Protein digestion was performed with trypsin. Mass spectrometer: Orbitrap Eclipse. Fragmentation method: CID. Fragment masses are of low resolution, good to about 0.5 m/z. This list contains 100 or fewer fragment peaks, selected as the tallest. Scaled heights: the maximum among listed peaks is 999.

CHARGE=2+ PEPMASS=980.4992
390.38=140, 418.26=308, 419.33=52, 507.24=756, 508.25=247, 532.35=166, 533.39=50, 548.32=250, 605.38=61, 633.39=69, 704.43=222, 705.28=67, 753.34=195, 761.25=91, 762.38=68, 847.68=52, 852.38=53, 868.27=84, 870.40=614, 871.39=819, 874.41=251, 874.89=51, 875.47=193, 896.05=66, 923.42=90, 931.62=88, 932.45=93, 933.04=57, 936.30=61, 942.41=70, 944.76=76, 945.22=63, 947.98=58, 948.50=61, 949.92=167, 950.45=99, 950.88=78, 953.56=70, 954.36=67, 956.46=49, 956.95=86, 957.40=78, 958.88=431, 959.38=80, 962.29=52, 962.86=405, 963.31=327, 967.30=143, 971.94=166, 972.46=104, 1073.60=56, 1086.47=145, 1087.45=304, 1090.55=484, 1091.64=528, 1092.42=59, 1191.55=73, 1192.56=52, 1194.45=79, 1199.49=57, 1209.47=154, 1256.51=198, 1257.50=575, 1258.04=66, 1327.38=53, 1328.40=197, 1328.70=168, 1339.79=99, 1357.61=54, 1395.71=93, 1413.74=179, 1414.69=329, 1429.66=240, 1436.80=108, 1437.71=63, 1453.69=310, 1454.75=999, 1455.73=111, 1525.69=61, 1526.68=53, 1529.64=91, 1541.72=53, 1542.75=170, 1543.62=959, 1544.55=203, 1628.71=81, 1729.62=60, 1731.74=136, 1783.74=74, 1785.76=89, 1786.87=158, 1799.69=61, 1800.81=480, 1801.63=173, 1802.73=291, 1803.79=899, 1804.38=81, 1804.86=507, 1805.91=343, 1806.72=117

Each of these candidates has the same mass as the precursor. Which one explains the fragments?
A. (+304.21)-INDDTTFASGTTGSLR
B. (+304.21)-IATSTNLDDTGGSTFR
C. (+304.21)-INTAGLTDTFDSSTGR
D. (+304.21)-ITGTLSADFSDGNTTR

C, i.e. (+304.21)-INTAGLTDTFDSSTGR.

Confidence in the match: confident
What each peak is:
a(1)	390.38
b(1)	418.26
b(1) iso1	419.33
y(5)	507.24
y(5) iso1	508.25
b(2)	532.35
b(2) iso1	533.39
a(3)	605.38
b(3)	633.39
b(4)	704.43
b(4) iso1	705.28
y(8)-H2O	852.38
y(8)	870.40
b(6)	874.41
b(7)-H2O	957.40
y(9)-H2O	967.30
p-NH3++	972.46
b(8)-NH3	1073.60
y(10)	1086.47
b(8)	1090.55
b(9)	1191.55
b(9) iso1	1192.56
y(11)	1199.49
y(12)	1256.51
b(11)	1453.69
y(15)-NH3	1525.69
y(15)-NH3 iso1	1526.68
y(15)	1542.75
b(15)	1785.76